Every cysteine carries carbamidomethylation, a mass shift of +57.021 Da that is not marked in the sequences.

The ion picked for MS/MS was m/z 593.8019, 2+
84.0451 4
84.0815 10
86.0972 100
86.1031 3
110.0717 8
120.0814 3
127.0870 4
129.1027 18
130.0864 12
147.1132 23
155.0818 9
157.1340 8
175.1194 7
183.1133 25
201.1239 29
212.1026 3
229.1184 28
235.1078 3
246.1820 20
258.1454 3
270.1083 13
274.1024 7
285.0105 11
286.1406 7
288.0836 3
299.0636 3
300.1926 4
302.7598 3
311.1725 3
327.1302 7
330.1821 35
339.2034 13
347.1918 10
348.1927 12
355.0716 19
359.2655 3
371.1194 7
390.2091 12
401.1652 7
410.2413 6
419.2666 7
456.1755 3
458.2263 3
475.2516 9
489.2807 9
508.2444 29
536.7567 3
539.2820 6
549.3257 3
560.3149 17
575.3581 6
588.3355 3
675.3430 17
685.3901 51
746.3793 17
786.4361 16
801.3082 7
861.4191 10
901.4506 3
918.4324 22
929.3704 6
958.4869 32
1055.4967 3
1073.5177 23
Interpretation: LDGDTPLQAEK (confidence 99%)
Molecular formula: C50H83N13O20; Calculated monoisotopic mass: 1185.5877 Da; Share of listed intensity explained: 53%; Protein's organism: Drosophila melanogaster; Observed mass: 1185.589 Da
Ions assigned: [(147.1132, "y1"), (347.1918, "y3"), (475.2516, "y4"), (588.3355, "y5"), (685.3901, "y6"), (786.4361, "y7"), (958.4869, "y9"), (1073.5177, "y10"), (229.1184, "b2"), (286.1406, "b3"), (401.1652, "b4"), (129.1027, "y1-H2O"), (130.0864, "y1-NH3"), (458.2263, "y4-NH3"), (1055.4967, "y10-H2O"), (201.1239, "a2"), (258.1454, "a3"), (274.1024, "int GDT"), (288.0836, "int DGD"), (339.2034, "int PLQ"), (410.2413, "int PLQA"), (539.2820, "int PLQAE"), (84.0451, "Imm-E-H2O"), (84.0815, "Imm-K-NH3"), (86.0972, "Imm-L/I")]

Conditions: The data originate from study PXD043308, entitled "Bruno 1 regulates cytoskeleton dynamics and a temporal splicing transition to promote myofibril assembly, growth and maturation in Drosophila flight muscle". Sample species: Drosophila melanogaster. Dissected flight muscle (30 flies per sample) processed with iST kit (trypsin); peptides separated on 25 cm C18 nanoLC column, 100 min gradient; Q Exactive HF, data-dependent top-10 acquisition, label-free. The enzyme used for digestion was trypsin. Acquisition details: instrument Q Exactive HF, fragmentation HCD.